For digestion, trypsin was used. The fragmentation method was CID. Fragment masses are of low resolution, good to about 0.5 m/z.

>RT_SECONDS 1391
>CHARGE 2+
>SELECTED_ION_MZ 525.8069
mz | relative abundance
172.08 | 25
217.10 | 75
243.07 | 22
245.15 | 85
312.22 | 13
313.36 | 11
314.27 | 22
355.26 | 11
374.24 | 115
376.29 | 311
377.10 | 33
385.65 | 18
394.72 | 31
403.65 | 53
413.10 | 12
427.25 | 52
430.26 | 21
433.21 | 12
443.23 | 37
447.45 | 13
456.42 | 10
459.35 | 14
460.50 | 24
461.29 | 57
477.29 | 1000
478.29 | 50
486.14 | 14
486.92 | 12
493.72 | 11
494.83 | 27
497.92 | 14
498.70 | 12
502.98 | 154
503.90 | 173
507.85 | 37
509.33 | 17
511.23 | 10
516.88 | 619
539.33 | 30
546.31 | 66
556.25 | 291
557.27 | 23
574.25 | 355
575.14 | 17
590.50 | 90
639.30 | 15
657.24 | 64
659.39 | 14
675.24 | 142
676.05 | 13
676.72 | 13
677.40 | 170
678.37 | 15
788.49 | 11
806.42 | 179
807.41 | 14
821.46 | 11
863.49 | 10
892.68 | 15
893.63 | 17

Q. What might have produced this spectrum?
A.
1. MIESLTK[+229.1629] (99%)

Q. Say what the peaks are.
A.
mz,ion
217.10,a2
245.15,b2
374.24,b3
376.29,y1
377.10,y1 isotope
394.72,y5-18(2+)
403.65,y5(2+)
443.23,b4-18
460.50,y6(2+)
461.29,b4
477.29,y2
478.29,y2 isotope
516.88,parent-18(2+)
546.31,a5
556.25,b5-18
574.25,b5
575.14,b5 isotope
590.50,y3
657.24,b6-18
675.24,b6
676.05,b6 isotope
677.40,y4
678.37,y4 isotope
806.42,y5
807.41,y5 isotope

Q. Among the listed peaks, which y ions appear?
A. y1, y2, y3, y4, y5 and y6.

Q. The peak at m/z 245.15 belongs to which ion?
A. m/z 245.15 is b2: the first 2 residues (MI), charge 1+.

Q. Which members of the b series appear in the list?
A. b2, b3, b4, b5 and b6.

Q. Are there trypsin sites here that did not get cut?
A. No, none.